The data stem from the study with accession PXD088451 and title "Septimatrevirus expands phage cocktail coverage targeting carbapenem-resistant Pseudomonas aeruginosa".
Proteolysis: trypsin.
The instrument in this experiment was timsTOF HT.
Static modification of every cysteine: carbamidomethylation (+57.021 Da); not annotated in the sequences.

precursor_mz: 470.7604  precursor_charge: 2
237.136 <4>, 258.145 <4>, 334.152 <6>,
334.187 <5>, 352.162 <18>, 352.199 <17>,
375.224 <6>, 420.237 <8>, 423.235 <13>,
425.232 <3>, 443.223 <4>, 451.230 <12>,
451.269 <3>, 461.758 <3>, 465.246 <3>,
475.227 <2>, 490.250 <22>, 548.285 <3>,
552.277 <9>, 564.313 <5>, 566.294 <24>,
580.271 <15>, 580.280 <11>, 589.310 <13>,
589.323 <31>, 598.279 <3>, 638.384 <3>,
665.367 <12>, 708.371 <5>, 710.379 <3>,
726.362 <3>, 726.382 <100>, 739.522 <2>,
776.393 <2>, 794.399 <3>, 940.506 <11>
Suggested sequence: TIHVDVEK, probability 0.99
Mods: none
Formula: C41H69N11O14
Calculated mass: 939.5025 Da
Precursor error: +3.9 ppm
Cleavages seen: 7 of 7
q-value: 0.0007
Neutral mass: 939.506 Da
Stretches of unproven order: none
Explained peaks: 237.14 int(HV); 258.15 y2-18; 334.19 b3-18; 352.16 int(HVD); 352.20 b3; 375.22 y3; 420.24 y7^2+; 451.23 int(HVDV); 451.27 b4; 461.76 p-18^2+; 465.25 int(IHVD); 490.25 y4; 548.29 b5-18; 566.29 b5; 589.32 y5; 665.37 b6; 708.37 y6-18; 726.38 y6; 776.39 b7-18; 794.40 b7